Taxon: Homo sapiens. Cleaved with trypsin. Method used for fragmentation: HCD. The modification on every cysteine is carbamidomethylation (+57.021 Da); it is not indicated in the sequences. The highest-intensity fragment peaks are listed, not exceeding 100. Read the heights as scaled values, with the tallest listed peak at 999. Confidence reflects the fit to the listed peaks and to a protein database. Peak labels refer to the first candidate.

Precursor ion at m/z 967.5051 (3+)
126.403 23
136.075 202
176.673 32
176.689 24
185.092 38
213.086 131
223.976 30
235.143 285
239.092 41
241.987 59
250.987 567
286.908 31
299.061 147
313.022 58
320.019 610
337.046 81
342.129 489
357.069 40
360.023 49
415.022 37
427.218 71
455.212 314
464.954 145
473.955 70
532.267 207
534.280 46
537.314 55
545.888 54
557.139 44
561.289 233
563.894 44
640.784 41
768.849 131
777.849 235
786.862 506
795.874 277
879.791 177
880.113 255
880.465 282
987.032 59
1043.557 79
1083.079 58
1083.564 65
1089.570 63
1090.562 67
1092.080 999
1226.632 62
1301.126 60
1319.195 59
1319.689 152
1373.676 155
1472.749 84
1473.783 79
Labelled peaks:
1089.570	y9
1226.632	y10
1373.676	y11
1472.749	y12
1043.557	y18^2
1092.080	y19^2
1319.195	y23^2
879.791	y23^3
1083.079	y19-H2O^2
1083.564	y19-NH3^2
235.143	a2
342.129	int. PDE
455.212	int. PDEL
136.075	immonium Y
1319.689	y23^2 iso1
Putative IDs:
#1 VYPDELPNTSVVIVFHNEAWSTLLR isolated at M+1 (confidence 90%)
Modifications: none; Chemical formula: C134H203N33O39; Backbone bonds with an ion: 7 of 24; Source protein: Polypeptide N-acetylgalactosaminyltransferase 13 (GALNT13, Q8IUC8); Protein positions: 109-133; Species: Homo sapiens; Observed mass: 2899.493 Da (M+1 peak); Residues whose order the peaks leave open: V1-Y2, P3-L6, N8-I13, N17-R25